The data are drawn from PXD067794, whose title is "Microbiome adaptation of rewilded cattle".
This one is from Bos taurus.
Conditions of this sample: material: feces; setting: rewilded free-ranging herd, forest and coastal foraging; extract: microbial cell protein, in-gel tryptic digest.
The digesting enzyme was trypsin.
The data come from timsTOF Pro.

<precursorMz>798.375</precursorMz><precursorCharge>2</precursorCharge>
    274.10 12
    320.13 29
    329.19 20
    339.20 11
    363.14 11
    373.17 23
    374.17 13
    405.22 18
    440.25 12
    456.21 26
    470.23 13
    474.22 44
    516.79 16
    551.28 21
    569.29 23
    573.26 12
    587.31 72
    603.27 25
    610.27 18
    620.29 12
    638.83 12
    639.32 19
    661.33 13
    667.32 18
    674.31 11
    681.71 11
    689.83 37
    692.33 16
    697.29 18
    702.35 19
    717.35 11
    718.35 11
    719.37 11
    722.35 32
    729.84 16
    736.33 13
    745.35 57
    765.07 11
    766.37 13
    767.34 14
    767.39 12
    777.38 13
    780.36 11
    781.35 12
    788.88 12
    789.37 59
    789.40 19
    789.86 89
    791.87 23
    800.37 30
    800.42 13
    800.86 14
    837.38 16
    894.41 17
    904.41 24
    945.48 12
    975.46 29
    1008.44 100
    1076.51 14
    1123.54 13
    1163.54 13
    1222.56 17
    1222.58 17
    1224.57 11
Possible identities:
#1 FGDLSTADAVM(ox)NNPK, 95%
Modifications: oxidation on M11 | Elemental formula: C67H106N18O25S | Bonds covered: 7 of 14 | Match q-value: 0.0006 | Peptide ends: one end was not made by the enzyme
Peak annotations:
    274.10 12 unassigned
    320.13 29 b3+
    329.19 20 unassigned
    339.20 11 unassigned
    363.14 11 unassigned
    373.17 23 GDLS internal
    374.17 13 unassigned
    405.22 18 unassigned
    440.25 12 unassigned
    456.21 26 unassigned
    470.23 13 unassigned
    474.22 44 unassigned
    516.79 16 unassigned
    551.28 21 unassigned
    569.29 23 unassigned
    573.26 12 y11-H2O++
    587.31 72 unassigned
    603.27 25 b6-H2O+
    610.27 18 unassigned
    620.29 12 unassigned
    638.83 12 unassigned
    639.32 19 unassigned
    661.33 13 unassigned
    667.32 18 unassigned
    674.31 11 b7-H2O+
    681.71 11 unassigned
    689.83 37 unassigned
    692.33 16 b7+
    697.29 18 unassigned
    702.35 19 unassigned
    717.35 11 unassigned
    718.35 11 y6+
    719.37 11 unassigned
    722.35 32 unassigned
    729.84 16 unassigned
    736.33 13 unassigned
    745.35 57 unassigned
    765.07 11 unassigned
    766.37 13 prec-CH4SO++
    767.34 14 unassigned
    767.39 12 unassigned
    777.38 13 unassigned
    780.36 11 unassigned
    781.35 12 unassigned
    788.88 12 unassigned
    789.37 59 prec-H2O++
    789.40 19 y7+
    789.86 89 prec-NH3++
    791.87 23 unassigned
    800.37 30 unassigned
    800.42 13 unassigned
    800.86 14 unassigned
    837.38 16 unassigned
    894.41 17 unassigned
    904.41 24 y8+
    945.48 12 unassigned
    975.46 29 y9+
    1008.44 100 unassigned
    1076.51 14 y10+
    1123.54 13 unassigned
    1163.54 13 y11+
    1222.56 17 unassigned
    1222.58 17 unassigned
    1224.57 11 unassigned